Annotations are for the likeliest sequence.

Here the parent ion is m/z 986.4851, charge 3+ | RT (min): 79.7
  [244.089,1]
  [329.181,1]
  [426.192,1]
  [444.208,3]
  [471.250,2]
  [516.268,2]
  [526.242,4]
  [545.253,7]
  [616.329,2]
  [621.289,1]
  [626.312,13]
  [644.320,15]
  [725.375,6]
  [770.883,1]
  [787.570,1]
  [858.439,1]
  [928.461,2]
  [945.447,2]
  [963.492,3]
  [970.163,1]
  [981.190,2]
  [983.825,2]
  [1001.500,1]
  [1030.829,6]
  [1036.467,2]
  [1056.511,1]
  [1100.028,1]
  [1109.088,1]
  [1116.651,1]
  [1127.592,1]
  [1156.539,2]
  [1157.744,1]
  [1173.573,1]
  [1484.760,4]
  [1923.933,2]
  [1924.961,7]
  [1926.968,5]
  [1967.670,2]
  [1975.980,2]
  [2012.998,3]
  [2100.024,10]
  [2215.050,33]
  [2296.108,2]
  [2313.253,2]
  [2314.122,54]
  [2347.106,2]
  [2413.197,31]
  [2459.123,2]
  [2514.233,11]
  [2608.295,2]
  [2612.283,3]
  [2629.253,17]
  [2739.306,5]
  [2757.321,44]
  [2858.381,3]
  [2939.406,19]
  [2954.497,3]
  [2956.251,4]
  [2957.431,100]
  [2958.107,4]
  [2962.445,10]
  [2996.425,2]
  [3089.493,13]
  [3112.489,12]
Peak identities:
- y10++, 621.289
- y13++, 770.883
- y17++, 963.492
- y18, 2012.998
- y19, 2100.024
- y20, 2215.050
- y21, 2314.122
- y22, 2413.197
- y23, 2514.233
- y24, 2629.253
- y25, 2757.321
- b3, 329.181
- b4, 444.208
- b5, 545.253
- b6, 644.320
- b9, 945.447
- y21-H2O, 2296.108
- y25-H2O, 2739.306
- b4-H2O, 426.192
- b6-H2O, 626.312
- b7-H2O, 725.375
- a6, 616.329
- precursor, 2957.431
Best hit: TVQDTVVDSSANSISLVNEANKEFSFR
How sure: 90%
Other contenders: none
Monoisotopic mass: 2956.4414 Da | Mass error: -2.7 ppm | Bond coverage: 11 of 26 | Protein match: Thyroxine-binding globulin (LOC116057271, A0A8D0DH66) | Position in protein: 45-71 | Stretches of unproven order: T1-V2, A11-I14, S15-V17, N18-R27

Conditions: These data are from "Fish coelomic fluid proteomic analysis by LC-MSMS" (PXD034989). The protein sample was treated with trypsin for digestion. The spectra were recorded on timsTOF Pro.